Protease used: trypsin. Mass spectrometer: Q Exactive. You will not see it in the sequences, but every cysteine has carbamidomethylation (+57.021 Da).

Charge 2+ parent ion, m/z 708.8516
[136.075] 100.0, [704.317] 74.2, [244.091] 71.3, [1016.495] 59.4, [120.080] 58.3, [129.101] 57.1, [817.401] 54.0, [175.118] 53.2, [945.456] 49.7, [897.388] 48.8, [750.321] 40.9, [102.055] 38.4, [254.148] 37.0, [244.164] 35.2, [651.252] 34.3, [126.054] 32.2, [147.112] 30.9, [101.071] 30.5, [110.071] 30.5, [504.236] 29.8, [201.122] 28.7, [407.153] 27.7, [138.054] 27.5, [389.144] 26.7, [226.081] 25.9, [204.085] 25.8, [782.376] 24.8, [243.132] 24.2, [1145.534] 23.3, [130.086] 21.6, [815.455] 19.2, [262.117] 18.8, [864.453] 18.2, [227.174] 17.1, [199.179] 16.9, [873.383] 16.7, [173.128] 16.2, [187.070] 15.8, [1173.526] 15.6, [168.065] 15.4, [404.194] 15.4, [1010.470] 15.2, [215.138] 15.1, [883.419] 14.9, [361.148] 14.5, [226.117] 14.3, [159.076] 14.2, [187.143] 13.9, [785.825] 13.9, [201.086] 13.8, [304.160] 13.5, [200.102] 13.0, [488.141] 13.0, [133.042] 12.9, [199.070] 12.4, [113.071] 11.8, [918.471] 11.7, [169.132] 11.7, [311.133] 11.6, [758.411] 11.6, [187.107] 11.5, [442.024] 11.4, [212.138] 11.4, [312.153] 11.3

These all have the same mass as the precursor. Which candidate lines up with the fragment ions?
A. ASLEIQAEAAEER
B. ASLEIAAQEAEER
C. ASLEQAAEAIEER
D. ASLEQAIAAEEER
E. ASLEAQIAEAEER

Option E: ASLEAQIAEAEER. Matched b and y ions stand at 7 for A, 6 for B, 6 for C, 7 for D and 9 for E.

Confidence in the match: 99%
Ion assignments: immonium Q (101.071); immonium E (102.055); b2 (159.076); y1 (175.118); a3 (244.164); b3-H2O (254.148); y2 (304.160); y4 (504.236); y6 (704.317); y7 (817.401); y8 (945.456); y9 (1016.495); y10 (1145.534)